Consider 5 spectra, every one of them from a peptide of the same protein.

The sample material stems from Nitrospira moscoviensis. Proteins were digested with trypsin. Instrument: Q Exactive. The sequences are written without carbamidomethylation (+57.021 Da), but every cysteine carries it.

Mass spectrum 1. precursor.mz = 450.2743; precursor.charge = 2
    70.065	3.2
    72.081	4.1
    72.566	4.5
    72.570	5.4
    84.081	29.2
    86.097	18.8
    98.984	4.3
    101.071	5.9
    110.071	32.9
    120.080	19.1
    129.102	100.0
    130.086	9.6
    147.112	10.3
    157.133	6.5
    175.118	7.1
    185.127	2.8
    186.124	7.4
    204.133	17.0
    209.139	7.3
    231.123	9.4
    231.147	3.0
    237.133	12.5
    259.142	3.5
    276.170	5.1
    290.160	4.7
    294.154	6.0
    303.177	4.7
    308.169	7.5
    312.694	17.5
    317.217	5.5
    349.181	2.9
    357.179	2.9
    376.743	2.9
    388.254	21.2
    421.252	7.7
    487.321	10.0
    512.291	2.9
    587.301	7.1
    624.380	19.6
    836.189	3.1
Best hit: FKHVALGK
Match confidence: 99%
Other candidates: none
Marked peaks:
    70.065	3.2 = n/a
    72.081	4.1 = immonium V
    72.566	4.5 = n/a
    72.570	5.4 = n/a
    84.081	29.2 = immonium K-NH3
    86.097	18.8 = immonium L/I
    98.984	4.3 = n/a
    101.071	5.9 = n/a
    110.071	32.9 = immonium H
    120.080	19.1 = immonium F
    129.102	100.0 = y1-H2O
    130.086	9.6 = y1-NH3
    147.112	10.3 = y1
    157.133	6.5 = int AL-CO
    175.118	7.1 = n/a
    185.127	2.8 = int AL
    186.124	7.4 = y2-H2O
    204.133	17.0 = y2
    209.139	7.3 = int HV-CO
    231.123	9.4 = n/a
    231.147	3.0 = n/a
    237.133	12.5 = int HV
    259.142	3.5 = b2-NH3
    276.170	5.1 = b2
    290.160	4.7 = n/a
    294.154	6.0 = n/a
    303.177	4.7 = n/a
    308.169	7.5 = int HVA
    312.694	17.5 = y6 2+
    317.217	5.5 = y3
    349.181	2.9 = n/a
    357.179	2.9 = n/a
    376.743	2.9 = y7 2+
    388.254	21.2 = y4
    421.252	7.7 = int HVAL
    487.321	10.0 = y5
    512.291	2.9 = b4
    587.301	7.1 = n/a
    624.380	19.6 = y6
    836.189	3.1 = n/a

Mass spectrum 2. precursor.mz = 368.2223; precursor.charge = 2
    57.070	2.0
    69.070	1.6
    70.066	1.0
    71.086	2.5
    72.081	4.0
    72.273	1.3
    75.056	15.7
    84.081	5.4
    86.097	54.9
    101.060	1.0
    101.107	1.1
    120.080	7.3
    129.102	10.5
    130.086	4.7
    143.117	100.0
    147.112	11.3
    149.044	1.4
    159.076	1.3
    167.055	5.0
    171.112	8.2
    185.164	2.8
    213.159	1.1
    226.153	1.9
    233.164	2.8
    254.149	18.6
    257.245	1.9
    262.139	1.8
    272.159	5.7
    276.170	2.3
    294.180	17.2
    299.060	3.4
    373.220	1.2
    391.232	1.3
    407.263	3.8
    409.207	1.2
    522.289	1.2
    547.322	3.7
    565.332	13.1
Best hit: GIGTLFK
Match confidence: 95%
Other candidates: none
Marked peaks:
    57.070	2.0 = n/a
    69.070	1.6 = n/a
    70.066	1.0 = n/a
    71.086	2.5 = n/a
    72.081	4.0 = n/a
    72.273	1.3 = n/a
    75.056	15.7 = n/a
    84.081	5.4 = immonium K-NH3
    86.097	54.9 = immonium L/I
    101.060	1.0 = n/a
    101.107	1.1 = immonium K
    120.080	7.3 = immonium F
    129.102	10.5 = y1-H2O
    130.086	4.7 = y1-NH3
    143.117	100.0 = a2
    147.112	11.3 = y1
    149.044	1.4 = n/a
    159.076	1.3 = int GT
    167.055	5.0 = n/a
    171.112	8.2 = b2
    185.164	2.8 = n/a
    213.159	1.1 = n/a
    226.153	1.9 = n/a
    233.164	2.8 = n/a
    254.149	18.6 = int IGT-H2O
    257.245	1.9 = n/a
    262.139	1.8 = n/a
    272.159	5.7 = int IGT
    276.170	2.3 = y2-H2O
    294.180	17.2 = y2
    299.060	3.4 = n/a
    373.220	1.2 = n/a
    391.232	1.3 = n/a
    407.263	3.8 = y3
    409.207	1.2 = n/a
    522.289	1.2 = n/a
    547.322	3.7 = y5-H2O
    565.332	13.1 = y5

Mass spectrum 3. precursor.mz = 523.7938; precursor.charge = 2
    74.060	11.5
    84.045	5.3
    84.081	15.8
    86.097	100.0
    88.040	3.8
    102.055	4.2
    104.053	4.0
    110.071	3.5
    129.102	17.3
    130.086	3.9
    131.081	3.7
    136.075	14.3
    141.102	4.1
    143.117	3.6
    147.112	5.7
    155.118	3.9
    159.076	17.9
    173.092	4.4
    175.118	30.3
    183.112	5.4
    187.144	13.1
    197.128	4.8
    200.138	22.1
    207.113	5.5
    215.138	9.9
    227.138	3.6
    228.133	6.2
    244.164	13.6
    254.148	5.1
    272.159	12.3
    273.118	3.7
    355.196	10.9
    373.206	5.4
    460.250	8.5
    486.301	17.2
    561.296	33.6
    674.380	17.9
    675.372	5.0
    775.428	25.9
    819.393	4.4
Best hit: TGLTITAVDR
Match confidence: 99%
Other candidates: none
Marked peaks:
    74.060	11.5 = a1
    84.045	5.3 = n/a
    84.081	15.8 = n/a
    86.097	100.0 = immonium L/I
    88.040	3.8 = immonium D
    102.055	4.2 = n/a
    104.053	4.0 = n/a
    110.071	3.5 = n/a
    129.102	17.3 = n/a
    130.086	3.9 = n/a
    131.081	3.7 = a2
    136.075	14.3 = n/a
    141.102	4.1 = n/a
    143.117	3.6 = n/a
    147.112	5.7 = n/a
    155.118	3.9 = n/a
    159.076	17.9 = b2
    173.092	4.4 = int TA
    175.118	30.3 = y1
    183.112	5.4 = n/a
    187.144	13.1 = int LT-CO
    197.128	4.8 = int LT-H2O
    200.138	22.1 = n/a
    207.113	5.5 = n/a
    215.138	9.9 = int LT
    227.138	3.6 = n/a
    228.133	6.2 = n/a
    244.164	13.6 = a3
    254.148	5.1 = b3-H2O
    272.159	12.3 = b3
    273.118	3.7 = y2-NH3
    355.196	10.9 = b4-H2O
    373.206	5.4 = b4
    460.250	8.5 = y4
    486.301	17.2 = n/a
    561.296	33.6 = y5
    674.380	17.9 = y6
    675.372	5.0 = n/a
    775.428	25.9 = y7
    819.393	4.4 = n/a

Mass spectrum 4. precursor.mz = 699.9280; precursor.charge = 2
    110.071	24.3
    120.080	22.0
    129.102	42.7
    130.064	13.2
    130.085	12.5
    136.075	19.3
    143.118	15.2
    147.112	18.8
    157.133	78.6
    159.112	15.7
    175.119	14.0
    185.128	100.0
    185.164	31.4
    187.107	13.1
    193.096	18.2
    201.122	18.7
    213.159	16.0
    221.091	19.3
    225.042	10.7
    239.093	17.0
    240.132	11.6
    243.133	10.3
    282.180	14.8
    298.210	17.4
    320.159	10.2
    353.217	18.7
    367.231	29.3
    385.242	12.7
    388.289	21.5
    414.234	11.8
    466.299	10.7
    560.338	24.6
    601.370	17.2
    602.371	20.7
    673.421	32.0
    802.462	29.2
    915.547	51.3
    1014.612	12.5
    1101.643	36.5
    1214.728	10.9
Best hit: ALLSVIELGDKLK
Match confidence: 99%
Other candidates: none
Marked peaks:
    110.071	24.3 = n/a
    120.080	22.0 = n/a
    129.102	42.7 = y1-H2O
    130.064	13.2 = n/a
    130.085	12.5 = y1-NH3
    136.075	19.3 = n/a
    143.118	15.2 = n/a
    147.112	18.8 = y1
    157.133	78.6 = a2
    159.112	15.7 = int SV-CO
    175.119	14.0 = n/a
    185.128	100.0 = b2
    185.164	31.4 = int VI-CO
    187.107	13.1 = int SV
    193.096	18.2 = n/a
    201.122	18.7 = int LS
    213.159	16.0 = int VI
    221.091	19.3 = n/a
    225.042	10.7 = n/a
    239.093	17.0 = n/a
    240.132	11.6 = n/a
    243.133	10.3 = int IE
    282.180	14.8 = n/a
    298.210	17.4 = b3
    320.159	10.2 = n/a
    353.217	18.7 = n/a
    367.231	29.3 = b4-H2O
    385.242	12.7 = b4
    388.289	21.5 = y3
    414.234	11.8 = int LGDK
    466.299	10.7 = b5-H2O
    560.338	24.6 = y5
    601.370	17.2 = n/a
    602.371	20.7 = n/a
    673.421	32.0 = y6
    802.462	29.2 = y7
    915.547	51.3 = y8
    1014.612	12.5 = y9
    1101.643	36.5 = y10
    1214.728	10.9 = y11

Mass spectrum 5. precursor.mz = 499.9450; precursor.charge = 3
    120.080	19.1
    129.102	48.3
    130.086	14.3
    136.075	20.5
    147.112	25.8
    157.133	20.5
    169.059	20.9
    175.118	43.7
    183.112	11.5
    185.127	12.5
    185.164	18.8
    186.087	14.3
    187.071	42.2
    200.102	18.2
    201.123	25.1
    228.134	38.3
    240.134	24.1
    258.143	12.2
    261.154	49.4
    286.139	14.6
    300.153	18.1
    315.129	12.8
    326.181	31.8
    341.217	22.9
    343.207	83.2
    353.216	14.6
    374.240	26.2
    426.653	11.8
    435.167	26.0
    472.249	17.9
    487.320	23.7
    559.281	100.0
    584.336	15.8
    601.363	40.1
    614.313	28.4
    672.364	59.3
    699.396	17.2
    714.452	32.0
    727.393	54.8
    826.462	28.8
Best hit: KADELGLVLSEPAR
Match confidence: 99%
Other candidates: none
Marked peaks:
    120.080	19.1 = n/a
    129.102	48.3 = n/a
    130.086	14.3 = n/a
    136.075	20.5 = n/a
    147.112	25.8 = n/a
    157.133	20.5 = n/a
    169.059	20.9 = n/a
    175.118	43.7 = y1
    183.112	11.5 = b2-NH3
    185.127	12.5 = n/a
    185.164	18.8 = n/a
    186.087	14.3 = n/a
    187.071	42.2 = n/a
    200.102	18.2 = n/a
    201.123	25.1 = n/a
    228.134	38.3 = n/a
    240.134	24.1 = n/a
    258.143	12.2 = n/a
    261.154	49.4 = n/a
    286.139	14.6 = n/a
    300.153	18.1 = int ELG
    315.129	12.8 = n/a
    326.181	31.8 = y3-NH3
    341.217	22.9 = n/a
    343.207	83.2 = y3
    353.216	14.6 = n/a
    374.240	26.2 = n/a
    426.653	11.8 = n/a
    435.167	26.0 = n/a
    472.249	17.9 = y4
    487.320	23.7 = n/a
    559.281	100.0 = y5
    584.336	15.8 = n/a
    601.363	40.1 = n/a
    614.313	28.4 = b6
    672.364	59.3 = y6
    699.396	17.2 = a7
    714.452	32.0 = n/a
    727.393	54.8 = b7
    826.462	28.8 = b8
Probable second peptide in the scan: EGVINLLNK [z=2] - y1 147.112, b2 187.071, y2 261.154, b3 286.139, y3 374.240, y4 487.320, y5 601.363, y6 714.452

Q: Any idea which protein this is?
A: Dihydrolipoyl dehydrogenase (lpd, A0A0K2GBB3).

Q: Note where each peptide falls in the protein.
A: ALLSVIELGDKLK (52-64), KADELGLVLSEPAR (65-78), GIGTLFK (98-104), TGLTITAVDR (234-243), FKHVALGK (383-390).

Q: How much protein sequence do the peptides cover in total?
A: 11% (52 of 477 residues).